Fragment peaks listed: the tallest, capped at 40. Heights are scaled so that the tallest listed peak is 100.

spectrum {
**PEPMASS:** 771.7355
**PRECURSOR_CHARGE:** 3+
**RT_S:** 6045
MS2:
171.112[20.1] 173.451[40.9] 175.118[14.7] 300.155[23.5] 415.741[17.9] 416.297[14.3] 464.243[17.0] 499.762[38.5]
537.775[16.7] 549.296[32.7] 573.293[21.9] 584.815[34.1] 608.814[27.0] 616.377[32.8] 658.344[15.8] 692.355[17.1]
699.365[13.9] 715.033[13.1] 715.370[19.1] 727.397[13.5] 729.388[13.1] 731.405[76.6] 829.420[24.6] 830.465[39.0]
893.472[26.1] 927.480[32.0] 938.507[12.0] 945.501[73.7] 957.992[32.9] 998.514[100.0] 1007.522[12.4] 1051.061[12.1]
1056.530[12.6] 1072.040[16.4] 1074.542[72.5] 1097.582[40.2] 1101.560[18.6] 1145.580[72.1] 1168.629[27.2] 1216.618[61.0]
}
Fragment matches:
b2 171.112
y1 175.118
b3 300.155
y7 2+ 415.741
y3 416.297
b9 2+ 464.243
b10 2+ 499.762
y9 2+ 537.775
b11 2+ 549.296
y10 2+ 573.293
b12 2+ 584.815
y11 2+ 608.814
y5 616.377
y12 2+ 658.344
y20 3+ 715.033
y20 3+ isotope 715.370
b7 727.397
y14 2+ 729.388
y6 731.405
y16 2+ 829.420
y7 830.465
y17 2+ 893.472
b9 927.480
y8 945.501
y18 2+ 957.992
b10 998.514
y19 2+ 1007.522
y9-H2O 1056.530
y20 2+ 1072.040
y9 1074.542
b11 1097.582
y10 1145.580
b12 1168.629
y11 1216.618
Best hit: GIEVEKAEAAVAAEDVDAELKR
Confidence: 99%
Elemental formula: C98H165N27O37; Precursor error: -0.6 ppm; Explained intensity: 91%; Bonds covered: 18 of 21; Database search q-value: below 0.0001; From protein: Trigger factor (tig, A0A3E2VFI7); Location: 123-144; Species: Enterocloster citroniae; Neutral mass: 2312.185 Da

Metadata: Sample details: material: cell lysate; treatment: vehicle (DMSO); time: 4 h. Proteins were digested with trypsin. Instrument used: Orbitrap Fusion.